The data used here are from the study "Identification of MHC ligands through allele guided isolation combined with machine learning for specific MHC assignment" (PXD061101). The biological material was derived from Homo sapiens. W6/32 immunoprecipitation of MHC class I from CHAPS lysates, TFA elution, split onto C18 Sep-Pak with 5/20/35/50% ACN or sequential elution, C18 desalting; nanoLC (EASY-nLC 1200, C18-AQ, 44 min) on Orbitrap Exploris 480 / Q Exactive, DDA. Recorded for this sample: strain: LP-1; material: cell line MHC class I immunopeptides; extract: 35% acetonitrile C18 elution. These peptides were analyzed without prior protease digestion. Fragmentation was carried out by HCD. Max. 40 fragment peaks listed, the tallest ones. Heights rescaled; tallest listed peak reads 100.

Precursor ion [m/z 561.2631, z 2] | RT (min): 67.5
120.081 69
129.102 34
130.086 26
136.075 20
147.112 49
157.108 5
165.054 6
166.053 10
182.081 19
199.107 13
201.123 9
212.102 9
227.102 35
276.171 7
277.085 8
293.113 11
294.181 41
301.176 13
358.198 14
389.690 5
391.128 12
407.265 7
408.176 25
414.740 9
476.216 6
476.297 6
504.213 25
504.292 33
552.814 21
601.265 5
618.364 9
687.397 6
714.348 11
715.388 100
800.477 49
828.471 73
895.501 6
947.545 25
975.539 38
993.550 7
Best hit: M[+15.9949]ENLPLPEY
Conf.: 0.99
PTMs: oxidation on M1; Share of listed intensity explained: 16%; Bonds covered: 6 of 8; Source protein: Lysine-specific demethylase 3B (KDM3B, Q7LBC6); Protein positions: 1506-1514; Organism: Homo sapiens; Measured neutral mass: 1120.512 Da
Peak assignments: 136.075: imm. Y, 182.081: y1, 277.085: b2, 293.113: y2-H2O, 391.128: b3, 408.176: y3, 476.216: a4, 504.213: b4, 601.265: b5, 714.348: b6